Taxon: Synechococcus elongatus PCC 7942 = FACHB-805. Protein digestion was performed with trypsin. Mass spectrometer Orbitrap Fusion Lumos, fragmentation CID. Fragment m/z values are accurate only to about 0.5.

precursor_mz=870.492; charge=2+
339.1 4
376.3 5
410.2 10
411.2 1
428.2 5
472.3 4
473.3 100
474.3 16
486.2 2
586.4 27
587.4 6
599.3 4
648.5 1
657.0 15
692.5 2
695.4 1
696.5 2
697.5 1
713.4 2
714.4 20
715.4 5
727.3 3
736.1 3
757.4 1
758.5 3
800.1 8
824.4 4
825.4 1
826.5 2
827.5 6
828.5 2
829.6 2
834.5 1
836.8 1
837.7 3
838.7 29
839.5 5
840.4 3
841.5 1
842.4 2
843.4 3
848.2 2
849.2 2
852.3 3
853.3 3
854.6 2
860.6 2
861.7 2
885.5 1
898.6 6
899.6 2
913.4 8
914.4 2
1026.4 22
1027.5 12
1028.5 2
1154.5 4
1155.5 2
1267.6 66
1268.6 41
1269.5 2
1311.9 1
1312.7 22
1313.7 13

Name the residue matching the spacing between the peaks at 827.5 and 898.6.
The observed gap, 71.1, agrees with the residue mass of alanine (A), 71.0.

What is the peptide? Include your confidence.
(+42.01)-VQSAPSTEAIQLPK(+229.16)
Estimated confidence: 99%
Competing matches: n/a

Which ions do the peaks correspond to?
339.1 (b3-H2O), 376.3 (y1), 410.2 (b4-H2O), 428.2 (b4), 473.3 (y2), 474.3 (y2 isotope), 586.4 (y3), 587.4 (y3 isotope), 599.3 (y9-H2O++), 657.0 (y10++), 714.4 (y4), 715.4 (y4 isotope), 736.1 (y12++), 800.1 (y13++), 824.4 (b8-H2O), 827.5 (y5), 828.5 (y5 isotope), 842.4 (b8), 898.6 (y6), 899.6 (y6 isotope), 913.4 (b9), 914.4 (b9 isotope), 1026.4 (b10), 1027.5 (b10 isotope), 1154.5 (b11), 1155.5 (b11 isotope), 1267.6 (b12), 1268.6 (b12 isotope), 1312.7 (y10), 1313.7 (y10 isotope)

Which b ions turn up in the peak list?
b4, b8, b9, b10, b11 and b12.

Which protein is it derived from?
Threonine--tRNA ligase (thrS, Q31JY3), residues 2 to 15 (shared; other genes: 1).

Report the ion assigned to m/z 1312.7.
The ion y10 accounts for m/z 1312.7: the last 10 residues (PSTEAIQLPK), charge 1+.

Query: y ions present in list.
y1, y2, y3, y4, y5, y6, y10, y12 and y13.